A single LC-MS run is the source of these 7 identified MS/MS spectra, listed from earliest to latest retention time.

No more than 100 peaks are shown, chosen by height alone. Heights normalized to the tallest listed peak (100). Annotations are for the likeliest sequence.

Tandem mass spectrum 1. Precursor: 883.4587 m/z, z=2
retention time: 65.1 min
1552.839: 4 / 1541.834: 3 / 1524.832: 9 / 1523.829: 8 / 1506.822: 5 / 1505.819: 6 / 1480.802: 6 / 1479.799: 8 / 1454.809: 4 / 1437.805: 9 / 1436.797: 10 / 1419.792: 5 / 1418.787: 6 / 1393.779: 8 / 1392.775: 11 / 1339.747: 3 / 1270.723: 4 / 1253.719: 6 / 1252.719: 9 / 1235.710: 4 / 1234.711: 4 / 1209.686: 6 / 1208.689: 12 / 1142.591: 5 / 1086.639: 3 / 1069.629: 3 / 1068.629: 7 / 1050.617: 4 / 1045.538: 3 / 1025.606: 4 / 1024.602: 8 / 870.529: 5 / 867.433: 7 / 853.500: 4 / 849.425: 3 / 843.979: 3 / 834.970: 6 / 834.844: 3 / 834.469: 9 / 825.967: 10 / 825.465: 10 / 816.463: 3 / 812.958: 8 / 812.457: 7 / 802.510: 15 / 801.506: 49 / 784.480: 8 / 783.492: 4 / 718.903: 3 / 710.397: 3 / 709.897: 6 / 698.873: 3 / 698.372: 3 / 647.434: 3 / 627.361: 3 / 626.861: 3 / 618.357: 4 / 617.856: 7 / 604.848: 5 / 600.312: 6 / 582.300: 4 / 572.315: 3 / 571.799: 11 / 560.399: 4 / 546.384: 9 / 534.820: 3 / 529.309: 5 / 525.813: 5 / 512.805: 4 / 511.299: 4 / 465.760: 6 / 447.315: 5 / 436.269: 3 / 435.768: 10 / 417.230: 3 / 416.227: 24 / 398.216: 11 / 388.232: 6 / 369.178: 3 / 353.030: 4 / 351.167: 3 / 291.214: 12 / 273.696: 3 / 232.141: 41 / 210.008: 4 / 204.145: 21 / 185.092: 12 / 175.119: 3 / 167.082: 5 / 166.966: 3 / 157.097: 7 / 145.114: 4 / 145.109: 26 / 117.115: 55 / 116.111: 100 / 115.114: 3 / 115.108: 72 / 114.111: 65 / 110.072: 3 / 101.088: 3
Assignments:
291.214  y1 +K[iTRAQ4plex]
447.315  y2 +R
560.399  y3 +L
647.434  y4 +S
801.506  y6 +PG
232.141  b1 +[iTRAQ4plex]-S
416.227  b3 +PS
600.312  b5 +PS
783.492  y6-H2O
784.480  y6-NH3
870.529  y7-H3PO4
435.768  y7-H3PO4++
1068.629  y9-H3PO4
534.820  y9-H3PO4++
1252.719  y11-H3PO4
626.861  y11-H3PO4++
1339.747  y12-H3PO4
1436.797  y13-H3PO4
718.903  y13-H3PO4++
398.216  b3-H2O
582.300  b5-H2O
867.433  b8-H3PO4
204.145  a1
388.232  a3
572.315  a5
834.469  parent-H3PO4++
157.097  internal PS-CO
167.082  internal PS-H2O
185.092  internal PS
369.178  internal PSPS
511.299  internal PGSLR
145.109  intact tag
114.111  reporter
115.108  reporter
115.114  reporter
116.111  reporter
117.115  reporter
417.230  b3 13C
436.269  y7-H3PO4++ 13C
627.361  y11-H3PO4++ 13C
802.510  y6 13C
834.970  parent-H3PO4++ 13C
1069.629  y9-H3PO4 13C
1253.719  y11-H3PO4 13C
1437.805  y13-H3PO4 13C
Matches:
1) [iTRAQ4plex]-SPSPSPTS[Phospho]PGSLRK[iTRAQ4plex] | firm, 98%
Source protein: Serine/threonine-protein kinase DCLK1 (Dclk1, Q9JLM8); Precursor neutral mass: 1764.903 Da

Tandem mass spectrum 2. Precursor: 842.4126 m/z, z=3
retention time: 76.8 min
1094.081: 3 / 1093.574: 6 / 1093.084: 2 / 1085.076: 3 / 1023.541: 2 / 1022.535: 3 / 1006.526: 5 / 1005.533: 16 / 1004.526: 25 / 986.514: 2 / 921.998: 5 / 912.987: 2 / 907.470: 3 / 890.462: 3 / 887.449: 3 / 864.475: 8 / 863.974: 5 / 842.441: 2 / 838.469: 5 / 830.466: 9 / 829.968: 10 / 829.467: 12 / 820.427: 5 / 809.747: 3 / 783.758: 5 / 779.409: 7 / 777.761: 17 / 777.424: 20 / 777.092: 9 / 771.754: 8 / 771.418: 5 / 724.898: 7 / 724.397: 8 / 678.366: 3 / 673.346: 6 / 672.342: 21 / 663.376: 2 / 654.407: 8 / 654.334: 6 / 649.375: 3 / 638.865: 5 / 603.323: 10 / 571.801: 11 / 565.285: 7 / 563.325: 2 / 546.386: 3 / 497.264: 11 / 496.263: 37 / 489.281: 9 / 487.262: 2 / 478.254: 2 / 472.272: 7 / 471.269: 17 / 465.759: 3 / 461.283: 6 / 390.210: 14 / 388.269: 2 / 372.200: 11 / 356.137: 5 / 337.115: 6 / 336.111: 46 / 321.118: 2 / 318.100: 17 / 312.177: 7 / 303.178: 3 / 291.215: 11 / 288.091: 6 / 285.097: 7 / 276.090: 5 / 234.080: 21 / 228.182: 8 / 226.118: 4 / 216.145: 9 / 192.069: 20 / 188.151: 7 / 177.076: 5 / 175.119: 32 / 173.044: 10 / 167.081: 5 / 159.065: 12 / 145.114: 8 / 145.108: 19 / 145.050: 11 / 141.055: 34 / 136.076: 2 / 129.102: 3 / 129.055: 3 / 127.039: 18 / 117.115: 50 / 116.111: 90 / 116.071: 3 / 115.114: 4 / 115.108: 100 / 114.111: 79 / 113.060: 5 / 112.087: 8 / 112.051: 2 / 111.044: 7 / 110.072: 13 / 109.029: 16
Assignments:
175.119  y1 +R
312.177  y2 +H
496.263  y4 +PS
216.145  b1 +[iTRAQ4plex]-A
303.178  b2 +S
390.210  b3 +S
489.281  b4 +V
603.323  b5 +N
478.254  y4-H2O
565.285  y5-H3PO4
678.366  y6-H3PO4
779.409  y7-H3PO4
907.470  y8-H3PO4
1004.526  y9-H3PO4
638.865  y10-H3PO4++
724.397  y12-H3PO4++
829.467  y14-H3PO4++
372.200  b3-H2O
471.269  b4-H2O
672.342  b6-H3PO4
663.376  b11-H3PO4++
188.151  a1
461.283  a4
809.747  parent-H3PO4+++
654.407  internal PLGNK[iTRAQ4plex]
110.072  immonium H
112.087  immonium R-NH3
145.108  intact tag
114.111  reporter
115.108  reporter
115.114  reporter
116.111  reporter
117.115  reporter
472.272  b4-H2O 13C
497.264  y4 13C
673.346  b6-H3PO4 13C
724.898  y12-H3PO4++ 13C
829.968  y14-H3PO4++ 13C
830.466  y14-H3PO4++ 13C2
1005.533  y9-H3PO4 13C
Matches:
1) [iTRAQ4plex]-ASSVNS[Phospho]PLGNK[iTRAQ4plex]PQTLS[Phospho]PSHR | firm, 98%
Source protein: Zinc finger C2HC domain-containing protein 1A (Zc2hc1a, Q8BJH1); Precursor neutral mass: 2524.216 Da

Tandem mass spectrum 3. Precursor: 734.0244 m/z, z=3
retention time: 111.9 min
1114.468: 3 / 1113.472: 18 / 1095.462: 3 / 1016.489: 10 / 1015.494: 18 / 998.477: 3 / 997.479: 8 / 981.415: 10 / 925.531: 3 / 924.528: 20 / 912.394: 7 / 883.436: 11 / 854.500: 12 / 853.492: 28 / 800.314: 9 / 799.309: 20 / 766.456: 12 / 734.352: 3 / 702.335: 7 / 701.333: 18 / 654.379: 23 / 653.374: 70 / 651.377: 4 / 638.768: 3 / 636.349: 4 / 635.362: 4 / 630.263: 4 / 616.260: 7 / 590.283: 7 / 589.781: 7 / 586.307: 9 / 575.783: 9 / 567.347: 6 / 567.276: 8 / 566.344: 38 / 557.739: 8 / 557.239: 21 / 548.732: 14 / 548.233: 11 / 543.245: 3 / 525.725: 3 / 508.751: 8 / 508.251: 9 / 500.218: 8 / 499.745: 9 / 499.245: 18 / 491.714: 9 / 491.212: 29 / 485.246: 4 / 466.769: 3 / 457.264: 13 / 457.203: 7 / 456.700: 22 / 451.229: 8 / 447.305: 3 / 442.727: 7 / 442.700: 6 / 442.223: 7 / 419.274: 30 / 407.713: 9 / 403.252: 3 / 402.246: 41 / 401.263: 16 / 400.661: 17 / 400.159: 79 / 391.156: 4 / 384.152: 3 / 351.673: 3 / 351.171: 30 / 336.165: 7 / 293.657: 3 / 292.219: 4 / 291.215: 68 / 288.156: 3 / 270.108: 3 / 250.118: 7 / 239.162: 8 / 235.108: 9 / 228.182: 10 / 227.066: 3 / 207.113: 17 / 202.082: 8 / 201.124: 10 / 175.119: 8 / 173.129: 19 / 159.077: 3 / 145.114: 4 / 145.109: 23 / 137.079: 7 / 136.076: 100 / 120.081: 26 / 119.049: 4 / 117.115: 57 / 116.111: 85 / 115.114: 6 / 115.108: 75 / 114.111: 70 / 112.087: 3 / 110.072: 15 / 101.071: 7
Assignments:
291.215  y1 +K[iTRAQ4plex]
419.274  y2 +Q
566.344  y3 +F
653.374  y4 +S
766.456  y5 +I
853.492  y6 +S
924.528  y7 +A
799.309  b5
400.159  b5++
912.394  b6 +L
456.700  b6++
500.218  b7++ +S
1113.472  b8 +N
557.239  b8++
638.768  b9++ +Y
401.263  y2-H2O
402.246  y2-NH3
635.362  y4-H2O
636.349  y4-NH3
457.264  b3-H3PO4
586.307  b4-H3PO4
293.657  b4-H3PO4++
701.333  b5-H3PO4
351.171  b5-H3PO4++
391.156  b5-H2O++
407.713  b6-H3PO4++
981.415  b7-H2O
451.229  b7-H3PO4++
491.212  b7-H2O++
1015.494  b8-H3PO4
1095.462  b8-H2O
508.251  b8-H3PO4++
548.233  b8-H2O++
548.732  b8-NH3++
589.781  b9-H3PO4++
630.263  b9-NH3++
159.077  internal AS
173.129  internal LS-CO
201.124  internal LS
202.082  internal SN
207.113  internal YA-CO
235.108  internal YA
288.156  internal SIS
101.071  immonium Q
112.087  immonium R-NH3
120.081  immonium F
136.076  immonium Y
145.109  intact tag
114.111  reporter
115.108  reporter
115.114  reporter
116.111  reporter
117.115  reporter
137.079  immonium Y 13C
292.219  y1 13C
351.673  b5-H3PO4++ 13C
400.661  b5++ 13C
403.252  y2-NH3 13C
457.203  b6++ 13C
491.714  b7-H2O++ 13C
508.751  b8-H3PO4++ 13C
557.739  b8++ 13C
567.347  y3 13C
590.283  b9-H3PO4++ 13C
654.379  y4 13C
702.335  b5-H3PO4 13C
800.314  b5 13C
854.500  y6 13C
925.531  y7 13C
1016.489  b8-H3PO4 13C
1114.468  b8 13C
Matches:
1) [iTRAQ4plex]-RSS[Phospho]EDLSNYASISFQK[iTRAQ4plex] | good, 95%
2) [iTRAQ4plex]-RS[Phospho]SEDLSNYASISFQK[iTRAQ4plex] | speculative, 5%
Same sequence; the site is what is uncertain.
Source protein: Insulin receptor substrate 1 (Irs1, P35569); Precursor neutral mass: 2199.051 Da

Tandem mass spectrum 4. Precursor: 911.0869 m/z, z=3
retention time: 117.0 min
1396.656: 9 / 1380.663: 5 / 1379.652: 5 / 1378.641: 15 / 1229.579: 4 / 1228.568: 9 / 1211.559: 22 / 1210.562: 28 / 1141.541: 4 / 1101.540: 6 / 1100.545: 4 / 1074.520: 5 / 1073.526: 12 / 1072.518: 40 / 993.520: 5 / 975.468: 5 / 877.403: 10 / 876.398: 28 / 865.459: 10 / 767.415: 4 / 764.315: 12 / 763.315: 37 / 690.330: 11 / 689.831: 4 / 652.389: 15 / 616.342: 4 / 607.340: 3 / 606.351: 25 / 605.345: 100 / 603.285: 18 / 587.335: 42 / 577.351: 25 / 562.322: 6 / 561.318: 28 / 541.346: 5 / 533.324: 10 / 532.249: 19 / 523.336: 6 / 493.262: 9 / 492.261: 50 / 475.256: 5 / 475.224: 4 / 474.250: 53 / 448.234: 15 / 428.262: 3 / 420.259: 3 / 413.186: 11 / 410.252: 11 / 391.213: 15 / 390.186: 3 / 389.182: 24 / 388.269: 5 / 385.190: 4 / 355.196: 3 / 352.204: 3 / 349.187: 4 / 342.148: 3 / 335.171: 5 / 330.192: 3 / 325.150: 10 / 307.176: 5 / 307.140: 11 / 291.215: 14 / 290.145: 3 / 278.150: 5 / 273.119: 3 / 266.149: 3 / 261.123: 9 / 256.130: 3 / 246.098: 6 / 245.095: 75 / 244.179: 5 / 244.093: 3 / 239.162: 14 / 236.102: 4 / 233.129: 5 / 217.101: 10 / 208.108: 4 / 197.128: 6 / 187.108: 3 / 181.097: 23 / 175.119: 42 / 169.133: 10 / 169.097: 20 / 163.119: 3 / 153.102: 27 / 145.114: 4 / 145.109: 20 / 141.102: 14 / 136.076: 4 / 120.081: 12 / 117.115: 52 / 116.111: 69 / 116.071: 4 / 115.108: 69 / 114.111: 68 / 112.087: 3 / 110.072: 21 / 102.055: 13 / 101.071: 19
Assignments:
175.119  y1 +R
290.145  y2 +D
475.224  y4 +GQ
532.249  y5 +G
603.285  y6 +A
763.315  y7 +C[Carbamidomethyl]
876.398  y8 +I
975.468  y9 +V
1072.518  y10 +P
244.179  b1 +[iTRAQ4plex]-V
391.213  b2 +M[Oxidation]
492.261  b3 +T
605.345  b4 +I
865.459  b6 +PY
993.520  b7 +Q
273.119  y2-NH3
1141.541  y11-H3PO4
1228.568  y12-H3PO4
1396.656  y14-H3PO4
428.262  b3-CH4SO
474.250  b3-H2O
541.346  b4-CH4SO
587.335  b4-H2O
577.351  a4
141.102  internal PA-CO
169.097  internal PA
169.133  internal PV-CO
197.128  internal PV
217.101  internal PM[Oxidation]-CO
233.129  internal PY-CO
244.093  internal QD
245.095  internal PM[Oxidation]
256.130  internal PAS
261.123  internal PY
342.148  internal PM[Oxidation]P
389.182  internal PYQ
413.186  internal PM[Oxidation]PA
475.256  internal TIPY
101.071  immonium Q
112.087  immonium R-NH3
136.076  immonium Y
145.109  intact tag
114.111  reporter
115.108  reporter
116.111  reporter
117.115  reporter
246.098  internal PM[Oxidation] 13C
390.186  internal PYQ 13C
493.262  b3 13C
606.351  b4 13C
764.315  y7 13C
877.403  y8 13C
1073.526  y10 13C
1074.520  y10 13C2
1229.579  y12-H3PO4 13C
Matches:
1) [iTRAQ4plex]-VM[Oxidation]TIPYQPM[Oxidation]PASS[Phospho]PVIC[Carbamidomethyl]AGGQDR | good, 90%
2) [iTRAQ4plex]-VM[Oxidation]TIPYQPM[Oxidation]PAS[Phospho]SPVIC[Carbamidomethyl]AGGQDR | speculative, 10%
Same sequence; the site is what is uncertain.
Source protein: Poly(rC)-binding protein 1 (Pcbp1, P60335); Precursor neutral mass: 2730.239 Da

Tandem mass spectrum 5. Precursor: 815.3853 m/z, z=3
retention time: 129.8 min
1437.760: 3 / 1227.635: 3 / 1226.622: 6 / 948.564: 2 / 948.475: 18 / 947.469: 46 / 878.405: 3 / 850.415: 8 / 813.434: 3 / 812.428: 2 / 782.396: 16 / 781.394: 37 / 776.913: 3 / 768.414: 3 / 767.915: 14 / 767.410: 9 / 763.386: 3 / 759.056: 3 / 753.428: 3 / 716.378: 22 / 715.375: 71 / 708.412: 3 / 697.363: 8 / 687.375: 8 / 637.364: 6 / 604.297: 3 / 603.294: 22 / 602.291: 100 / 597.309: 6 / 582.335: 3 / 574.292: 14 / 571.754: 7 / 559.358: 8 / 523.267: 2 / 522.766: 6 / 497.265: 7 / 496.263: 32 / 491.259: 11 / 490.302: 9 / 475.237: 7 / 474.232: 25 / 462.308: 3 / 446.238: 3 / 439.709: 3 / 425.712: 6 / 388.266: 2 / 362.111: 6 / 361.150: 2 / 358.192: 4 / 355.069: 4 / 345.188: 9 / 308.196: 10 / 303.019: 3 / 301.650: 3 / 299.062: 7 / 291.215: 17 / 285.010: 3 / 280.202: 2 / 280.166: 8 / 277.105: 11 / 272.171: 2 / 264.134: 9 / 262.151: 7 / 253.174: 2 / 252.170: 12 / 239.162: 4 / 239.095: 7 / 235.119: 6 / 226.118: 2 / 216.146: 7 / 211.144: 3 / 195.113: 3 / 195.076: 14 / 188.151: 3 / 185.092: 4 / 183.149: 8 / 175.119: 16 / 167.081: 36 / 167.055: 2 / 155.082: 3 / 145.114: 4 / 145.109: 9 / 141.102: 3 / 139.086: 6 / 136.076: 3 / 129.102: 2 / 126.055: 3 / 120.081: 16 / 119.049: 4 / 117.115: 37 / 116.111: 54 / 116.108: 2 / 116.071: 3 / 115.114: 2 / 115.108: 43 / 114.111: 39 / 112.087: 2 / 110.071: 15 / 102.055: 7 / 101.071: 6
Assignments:
175.119  y1 +R
262.151  y2 +S
496.263  y4 +PH
597.309  y5 +T
781.394  y7 +PS
571.754  y10++ +PPS[Phospho]
216.146  b1 +[iTRAQ4plex]-A
345.188  b2 +E
474.232  b3 +E
602.291  b4 +Q
715.375  b5 +L
812.428  b6 +P
763.386  y7-H2O
850.415  y8-H3PO4
425.712  y8-H3PO4++
947.469  y9-H3PO4
522.766  y10-H3PO4++
697.363  b5-H2O
188.151  a1
446.238  a3
574.292  a4
687.375  a5
167.081  internal PS-H2O
183.149  internal LP-CO
185.092  internal PS
195.113  internal PP
211.144  internal LP
235.119  internal PH
308.196  internal LPP
362.111  internal S[Phospho]PP
101.071  immonium Q
102.055  immonium E
110.071  immonium H
112.087  immonium R-NH3
145.109  intact tag
114.111  reporter
115.108  reporter
115.114  reporter
116.108  reporter
116.111  reporter
117.115  reporter
475.237  b3 13C
497.265  y4 13C
523.267  y10-H3PO4++ 13C
603.294  b4 13C
604.297  b4 13C2
716.378  b5 13C
782.396  y7 13C
948.475  y9-H3PO4 13C
Matches:
1) [iTRAQ4plex]-AEEQLPPLLS[Phospho]PPS[Phospho]PSTPHSR | firm, 99%
Precursor neutral mass: 2443.134 Da

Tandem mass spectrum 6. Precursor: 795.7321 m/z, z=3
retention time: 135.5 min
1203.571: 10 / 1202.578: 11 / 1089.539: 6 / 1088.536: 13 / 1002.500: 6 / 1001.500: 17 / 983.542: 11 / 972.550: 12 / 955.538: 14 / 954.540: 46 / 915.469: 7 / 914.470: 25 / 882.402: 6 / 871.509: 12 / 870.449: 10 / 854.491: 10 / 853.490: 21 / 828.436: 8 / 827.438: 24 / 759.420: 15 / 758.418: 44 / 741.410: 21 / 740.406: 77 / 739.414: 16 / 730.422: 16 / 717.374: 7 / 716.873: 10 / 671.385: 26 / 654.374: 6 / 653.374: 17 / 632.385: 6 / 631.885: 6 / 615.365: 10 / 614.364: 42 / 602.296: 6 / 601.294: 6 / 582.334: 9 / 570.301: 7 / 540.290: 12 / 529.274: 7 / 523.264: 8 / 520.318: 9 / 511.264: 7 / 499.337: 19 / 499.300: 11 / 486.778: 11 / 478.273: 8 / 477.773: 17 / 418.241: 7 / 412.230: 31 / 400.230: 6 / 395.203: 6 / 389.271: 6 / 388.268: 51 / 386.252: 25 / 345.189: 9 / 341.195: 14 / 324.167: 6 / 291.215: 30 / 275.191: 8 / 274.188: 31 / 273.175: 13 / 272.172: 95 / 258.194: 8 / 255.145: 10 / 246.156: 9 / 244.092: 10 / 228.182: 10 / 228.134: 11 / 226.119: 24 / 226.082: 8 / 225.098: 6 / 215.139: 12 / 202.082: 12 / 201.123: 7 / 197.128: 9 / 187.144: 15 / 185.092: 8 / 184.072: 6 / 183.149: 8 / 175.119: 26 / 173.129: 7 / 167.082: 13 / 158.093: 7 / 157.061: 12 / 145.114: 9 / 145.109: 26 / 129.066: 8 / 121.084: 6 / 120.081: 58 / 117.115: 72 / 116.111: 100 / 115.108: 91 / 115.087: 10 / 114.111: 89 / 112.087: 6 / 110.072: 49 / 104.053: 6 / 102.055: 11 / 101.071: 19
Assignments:
175.119  y1 +R
272.172  y2 +P
258.194  b1 +[iTRAQ4plex]-L
386.252  b2 +Q
499.337  b3 +L
614.364  b4 +D
671.385  b5 +G
758.418  b6 +S
871.509  b7 +L
972.550  b8 +T
158.093  y1-NH3
255.145  y2-NH3
341.195  y3-H3PO4
412.230  y4-H3PO4
540.290  y5-H3PO4
827.438  y8-H3PO4
914.470  y9-H3PO4
1001.500  y10-H3PO4
1088.536  y11-H3PO4
1202.578  y12-H3PO4
653.374  b5-H2O
740.406  b6-H2O
853.490  b7-H2O
954.540  b8-H2O
730.422  a6
173.129  internal SL-CO
184.072  internal NS-H2O
187.144  internal LT-CO
197.128  internal LT-H2O
201.123  internal SL
202.082  internal NS
215.139  internal LT
228.134  internal LN
101.071  immonium Q
112.087  immonium R-NH3
145.109  intact tag
114.111  reporter
115.108  reporter
116.111  reporter
117.115  reporter
273.175  y2 13C
615.365  b4 13C
654.374  b5-H2O 13C
741.410  b6-H2O 13C
759.420  b6 13C
828.436  y8-H3PO4 13C
854.491  b7-H2O 13C
915.469  y9-H3PO4 13C
955.538  b8-H2O 13C
1002.500  y10-H3PO4 13C
1089.539  y11-H3PO4 13C
1203.571  y12-H3PO4 13C
Matches:
1) [iTRAQ4plex]-LQLDGSLTLNSSSSSLQAS[Phospho]PR | firm, 99%
Source protein: Enhancer of mRNA-decapping protein 4 (Edc4, Q3UJB9); Precursor neutral mass: 2384.174 Da

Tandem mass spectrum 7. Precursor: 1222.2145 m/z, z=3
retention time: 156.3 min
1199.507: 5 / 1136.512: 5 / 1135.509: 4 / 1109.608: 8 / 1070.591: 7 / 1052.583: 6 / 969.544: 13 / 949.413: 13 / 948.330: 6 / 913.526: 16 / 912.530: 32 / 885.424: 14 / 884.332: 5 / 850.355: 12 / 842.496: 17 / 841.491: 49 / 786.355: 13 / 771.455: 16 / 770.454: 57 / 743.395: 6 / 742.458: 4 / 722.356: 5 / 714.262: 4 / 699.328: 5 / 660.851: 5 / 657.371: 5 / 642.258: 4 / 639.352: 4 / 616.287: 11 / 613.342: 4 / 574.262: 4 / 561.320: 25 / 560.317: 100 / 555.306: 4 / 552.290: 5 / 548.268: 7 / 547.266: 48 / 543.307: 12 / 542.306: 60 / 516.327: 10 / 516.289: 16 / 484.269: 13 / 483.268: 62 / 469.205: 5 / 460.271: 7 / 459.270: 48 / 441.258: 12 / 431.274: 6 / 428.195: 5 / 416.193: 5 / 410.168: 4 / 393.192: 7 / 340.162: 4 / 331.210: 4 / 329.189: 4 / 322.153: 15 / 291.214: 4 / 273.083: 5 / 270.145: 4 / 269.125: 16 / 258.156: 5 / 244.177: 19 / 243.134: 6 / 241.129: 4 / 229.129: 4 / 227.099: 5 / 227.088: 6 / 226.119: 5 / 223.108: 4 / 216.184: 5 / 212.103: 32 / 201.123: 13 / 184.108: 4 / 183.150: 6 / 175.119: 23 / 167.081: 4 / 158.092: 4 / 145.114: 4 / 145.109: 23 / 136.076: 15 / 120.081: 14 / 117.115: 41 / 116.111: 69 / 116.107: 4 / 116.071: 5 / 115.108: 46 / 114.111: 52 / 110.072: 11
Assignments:
175.119  y1 +R
322.153  y2 +M[Oxidation]
393.192  y3 +A
547.266  y5 +PG
714.262  y6 +S[Phospho]
948.330  y8 +SM[Oxidation]
244.177  b1 +[iTRAQ4plex]-V
331.210  b2 +S
459.270  b3 +Q
560.317  b4 +T
657.371  b5 +P
770.454  b6 +I
841.491  b7 +A
912.530  b8 +A
969.544  b9 +G
1070.591  b10 +T
158.092  y1-NH3
258.156  y2-CH4SO
483.268  y5-CH4SO
616.287  y6-H3PO4
850.355  y8-H3PO4
884.332  y8-CH4SO
441.258  b3-H2O
542.306  b4-H2O
639.352  b5-H2O
1052.583  b10-H2O
1109.608  b11-H2O
216.184  a1
431.274  a3
742.458  a6
184.108  internal PN-CO
201.123  internal SL
212.103  internal PN
226.119  internal PGA
243.134  internal LE
269.125  internal GPN
416.193  internal GPNF
120.081  immonium F
136.076  immonium Y
145.109  intact tag
114.111  reporter
115.108  reporter
116.107  reporter
116.111  reporter
117.115  reporter
460.271  b3 13C
484.269  y5-CH4SO 13C
543.307  b4-H2O 13C
548.268  y5 13C
561.320  b4 13C
771.455  b6 13C
842.496  b7 13C
913.526  b8 13C
Matches:
1) [iTRAQ4plex]-VSQTPIAAGTGPNFSLSDLESSSYYSM[Oxidation]S[Phospho]PGAM[Oxidation]R | firm, 98%
Source protein: Nuclear factor 1 A-type (Nfia, Q02780); Precursor neutral mass: 3663.622 Da

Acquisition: Organism of origin: Mus musculus. Sample details: material: primary astrocytes; extract: singly phosphorylated peptides; fraction: 2. Proteolysis: trypsin. Source instrument: Q Exactive.